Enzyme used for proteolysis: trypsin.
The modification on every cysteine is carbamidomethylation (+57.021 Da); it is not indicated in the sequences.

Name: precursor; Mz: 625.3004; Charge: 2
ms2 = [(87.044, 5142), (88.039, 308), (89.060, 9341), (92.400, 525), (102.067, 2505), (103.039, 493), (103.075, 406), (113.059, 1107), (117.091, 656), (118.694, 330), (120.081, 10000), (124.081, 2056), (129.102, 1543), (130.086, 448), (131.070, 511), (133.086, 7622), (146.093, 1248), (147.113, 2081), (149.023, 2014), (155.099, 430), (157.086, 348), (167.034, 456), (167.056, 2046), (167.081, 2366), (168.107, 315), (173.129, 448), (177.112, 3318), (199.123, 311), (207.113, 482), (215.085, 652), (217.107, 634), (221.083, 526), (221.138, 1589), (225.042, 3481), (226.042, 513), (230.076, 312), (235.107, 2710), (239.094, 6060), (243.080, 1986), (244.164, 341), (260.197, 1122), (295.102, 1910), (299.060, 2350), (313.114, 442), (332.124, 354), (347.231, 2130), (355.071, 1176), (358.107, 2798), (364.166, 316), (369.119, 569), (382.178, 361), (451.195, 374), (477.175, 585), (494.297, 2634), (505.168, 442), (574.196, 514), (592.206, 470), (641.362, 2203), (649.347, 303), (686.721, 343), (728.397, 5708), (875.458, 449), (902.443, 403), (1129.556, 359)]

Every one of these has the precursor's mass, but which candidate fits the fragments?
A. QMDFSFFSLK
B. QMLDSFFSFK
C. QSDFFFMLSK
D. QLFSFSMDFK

Answer: A (QMDFSFFSLK). Ion matches (b and y): 7 for A, 1 for B, 2 for C and 1 for D.

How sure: very strong
Peak assignments:
y1: 147.11
y2: 260.20
y3: 347.23
y4: 494.30
y5: 641.36
y6: 728.40
y7: 875.46
y1-H2O: 129.10
y1-NH3: 130.09
b2-NH3: 243.08
b3-NH3: 358.11
b5-NH3: 592.21
FSF-H2O internal: 364.17
FSF internal: 382.18
imm. D: 88.04
imm. F: 120.08